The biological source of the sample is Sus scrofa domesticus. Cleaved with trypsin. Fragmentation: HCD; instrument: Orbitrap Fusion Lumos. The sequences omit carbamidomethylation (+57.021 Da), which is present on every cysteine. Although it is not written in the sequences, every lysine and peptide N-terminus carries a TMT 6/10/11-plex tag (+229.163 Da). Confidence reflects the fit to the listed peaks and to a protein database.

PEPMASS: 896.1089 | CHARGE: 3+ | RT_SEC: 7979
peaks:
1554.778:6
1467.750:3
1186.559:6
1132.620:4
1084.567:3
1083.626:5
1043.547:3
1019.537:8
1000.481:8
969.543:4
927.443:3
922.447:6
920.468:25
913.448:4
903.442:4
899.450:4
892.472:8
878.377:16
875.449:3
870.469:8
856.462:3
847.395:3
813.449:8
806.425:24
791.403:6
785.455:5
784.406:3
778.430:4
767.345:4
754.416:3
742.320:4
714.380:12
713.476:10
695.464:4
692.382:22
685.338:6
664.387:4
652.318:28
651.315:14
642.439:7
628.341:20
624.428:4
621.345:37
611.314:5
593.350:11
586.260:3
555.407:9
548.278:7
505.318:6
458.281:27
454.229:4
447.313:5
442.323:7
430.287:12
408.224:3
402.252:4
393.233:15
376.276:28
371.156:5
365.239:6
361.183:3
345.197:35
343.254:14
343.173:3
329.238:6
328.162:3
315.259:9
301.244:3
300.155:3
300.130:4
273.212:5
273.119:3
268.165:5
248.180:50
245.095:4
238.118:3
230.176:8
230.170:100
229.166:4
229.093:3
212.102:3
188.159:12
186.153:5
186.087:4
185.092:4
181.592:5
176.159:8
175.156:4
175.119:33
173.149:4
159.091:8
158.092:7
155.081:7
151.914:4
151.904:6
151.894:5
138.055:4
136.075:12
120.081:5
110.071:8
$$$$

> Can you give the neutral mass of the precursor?
(m/z − 1.00728) × 3 = 2685.305 Da.

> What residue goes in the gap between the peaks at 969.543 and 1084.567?
Observed 115.024, residue mass 115.027, matched to aspartate (D).

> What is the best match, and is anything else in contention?
LPCGGVGVDSDTIWSEVHSSGAAR
Reliability: confident

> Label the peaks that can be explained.
110.071 = H immonium, 158.092 = y_1-17, 159.091 = W immonium, 175.119 = y_1, 230.170 = whole tag, 315.259 = a_1, 343.173 = y_7^2+, 343.254 = b_1, 548.278 = y_6, 685.338 = y_7, 714.380 = b_5, 784.406 = y_8, 785.455 = a_6, 813.449 = b_6, 870.469 = b_7, 913.448 = y_9, 969.543 = b_8, 1000.481 = y_10, 1084.567 = b_9, 1186.559 = y_11